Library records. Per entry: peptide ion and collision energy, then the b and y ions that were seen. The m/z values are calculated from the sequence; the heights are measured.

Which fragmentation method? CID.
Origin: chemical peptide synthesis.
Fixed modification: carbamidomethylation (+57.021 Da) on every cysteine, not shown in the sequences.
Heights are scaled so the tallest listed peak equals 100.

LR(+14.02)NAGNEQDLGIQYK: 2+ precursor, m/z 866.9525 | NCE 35
284.208 1 = b2
310.176 10 = y2
398.251 2 = b3
418.729 1 = y7^2+
438.235 8 = y3
469.288 2 = b4
506.744 2 = b9^2+
526.310 3 = b5
547.280 2 = y9^2+
551.319 4 = y4
563.286 1 = b10^2+
591.797 7 = b11^2+
604.301 3 = y10^2+
608.340 16 = y5
640.353 6 = b6
648.339 4 = b12^2+
712.368 4 = b13^2+
721.424 70 = y6
769.395 13 = b7
793.900 10 = b14^2+
810.410 3 = y14^2+
836.451 8 = y7
897.454 11 = b8
964.510 7 = y8
1012.481 100 = b9
1093.552 3 = y9
1125.565 29 = b10
1182.586 16 = b11
1207.595 2 = y10
1264.617 3 = y11
1295.670 47 = b12
1335.654 4 = y12
1423.729 32 = b13
1449.697 6 = y13
1586.792 6 = b14

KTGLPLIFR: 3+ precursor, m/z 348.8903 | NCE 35
175.119 2 = y1
218.139 24 = y3^2+
249.158 43 = b5^2+
305.700 18 = b6^2+
322.187 59 = y2
323.208 46 = y5^2+
362.242 18 = b7^2+
400.255 33 = b4
435.271 100 = y3
435.776 23 = b8^2+
497.308 43 = b5
548.355 10 = y4
610.392 35 = b6

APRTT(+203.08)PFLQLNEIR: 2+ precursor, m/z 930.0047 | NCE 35
288.203 32 = y2
325.198 5 = b3
417.246 4 = y3
426.246 4 = b4
531.289 8 = y4
565.322 3 = y9^2+
644.373 10 = y5
730.373 9 = b5
772.431 13 = y6
786.407 1 = b12^2+
827.426 3 = b6
842.949 3 = b13^2+
845.960 76 = y12^2+
885.515 17 = y7
894.486 14 = y13^2+
974.494 4 = b7
1032.584 4 = y8
1087.578 6 = b8
1129.636 81 = y9
1215.637 13 = b9
1328.721 9 = b10
1433.763 11 = y10
1442.764 5 = b11
1534.811 24 = y11
1571.806 100 = b12
1684.891 28 = b13

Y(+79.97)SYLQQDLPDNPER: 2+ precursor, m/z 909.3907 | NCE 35
401.214 12 = y3
494.132 4 = b3
515.257 8 = y4
606.286 2 = y10^2+
607.216 6 = b4
630.284 3 = y5
662.828 2 = y11^2+
727.337 100 = y6
735.275 8 = b5
744.360 9 = y12^2+
787.876 2 = y13^2+
840.421 14 = y7
863.333 8 = b6
955.448 15 = y8
978.360 9 = b7
1083.506 19 = y9
1091.444 53 = b8
1211.565 18 = y10
1303.524 3 = b10
1324.649 7 = y11
1417.567 11 = b11
1643.662 2 = b13

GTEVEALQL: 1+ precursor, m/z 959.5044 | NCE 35
444.282 2 = y4
516.230 2 = b5
573.324 4 = y5
587.267 19 = b6
672.393 13 = y6
700.351 100 = b7
801.435 2 = y7
828.410 88 = b8

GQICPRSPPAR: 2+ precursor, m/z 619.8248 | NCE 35
175.119 9 = y1
186.087 20 = b2
246.156 4 = y2
264.150 4 = y5^2+
299.171 20 = b3
343.209 4 = y3
356.682 2 = b6^2+
390.727 25 = y7^2+
440.262 73 = y4
448.724 4 = b8^2+
459.202 9 = b4
470.743 20 = y8^2+
497.250 18 = b9^2+
527.294 71 = y5
532.769 2 = b10^2+
556.255 9 = b5
683.395 2 = y6
712.356 33 = b6
780.448 9 = y7
799.388 51 = b7
896.441 5 = b8
940.478 7 = y8
993.493 9 = b9
1053.562 2 = y9
1064.531 100 = b10

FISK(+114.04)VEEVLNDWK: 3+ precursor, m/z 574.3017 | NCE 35
261.160 17 = b2
333.192 11 = y2
338.177 4 = y5^2+
345.203 1 = b5^2+
348.192 2 = b3
387.711 6 = y6^2+
409.724 3 = b6^2+
448.219 12 = y3
452.232 2 = y7^2+
474.245 8 = b7^2+
516.753 7 = y8^2+
523.779 24 = b8^2+
562.262 39 = y4
566.288 4 = y9^2+
590.330 3 = b4
637.343 4 = b10^2+
675.346 35 = y5
687.357 7 = y10^2+
689.398 7 = b5
694.856 10 = b11^2+
730.873 100 = y11^2+
774.414 12 = y6
787.415 10 = y12^2+
818.441 6 = b6
903.457 5 = y7
947.483 7 = b7
1032.500 2 = y8
1046.552 5 = b8